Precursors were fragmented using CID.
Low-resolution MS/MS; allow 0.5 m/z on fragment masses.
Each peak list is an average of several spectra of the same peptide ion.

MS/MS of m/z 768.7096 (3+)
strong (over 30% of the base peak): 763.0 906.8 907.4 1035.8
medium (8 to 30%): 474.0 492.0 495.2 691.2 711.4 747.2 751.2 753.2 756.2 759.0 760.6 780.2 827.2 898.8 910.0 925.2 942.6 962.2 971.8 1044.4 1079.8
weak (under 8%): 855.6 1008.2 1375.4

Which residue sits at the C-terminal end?
Lysine, i.e. K.

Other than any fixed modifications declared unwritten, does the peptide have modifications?
No, there is none to report.

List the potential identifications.
SFGAEPLEVHIAESGEGVGGYAK, near certain

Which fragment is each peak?
b(5)-H2O: 474.0
b(5): 492.0
y(5): 495.2
b(13)^2: 691.2
y(8): 780.2
b(16)^2: 827.2
b(17)^2: 855.6
y(18)^2: 906.8
b(20)^2 or y(19)-H2O^2: 962.2
y(19)^2: 971.8
y(21)^2: 1035.8
b(21)^2: 1044.4
b(22)^2: 1079.8